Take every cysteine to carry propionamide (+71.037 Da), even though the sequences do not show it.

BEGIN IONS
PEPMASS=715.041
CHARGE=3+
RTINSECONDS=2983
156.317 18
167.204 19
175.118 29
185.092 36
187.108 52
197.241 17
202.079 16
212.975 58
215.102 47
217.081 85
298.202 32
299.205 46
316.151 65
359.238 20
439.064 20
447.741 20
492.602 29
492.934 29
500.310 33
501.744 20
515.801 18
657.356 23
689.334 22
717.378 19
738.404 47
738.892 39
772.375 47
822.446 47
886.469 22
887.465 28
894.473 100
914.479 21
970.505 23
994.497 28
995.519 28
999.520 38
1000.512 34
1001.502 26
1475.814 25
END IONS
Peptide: DVTPSPAPGSIVQPGDHVLTR
Confidence: 0.90
Molecular formula: C93H151N27O31 | Theoretical neutral mass: 2142.1069 Da | Intensity explained: 34% | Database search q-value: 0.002 | Neutral mass: 2142.101 Da
What each peak is: 175.118 y1 | 894.473 y8 | 447.741 y8²⁺ | 1475.814 y14 | 738.404 y14²⁺ | 822.446 y16²⁺ | 914.479 y18²⁺ | 215.102 b2 | 316.151 b3 | 187.108 a2

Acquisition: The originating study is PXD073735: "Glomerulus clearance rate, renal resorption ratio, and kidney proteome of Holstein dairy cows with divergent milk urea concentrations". Biological source: Bos taurus. The sample: strain: German Holstein; material: kidney cortex and medulla; medium: total mixed ration, 15% crude protein. The digesting enzyme was trypsin. Spectra from Q Exactive HF.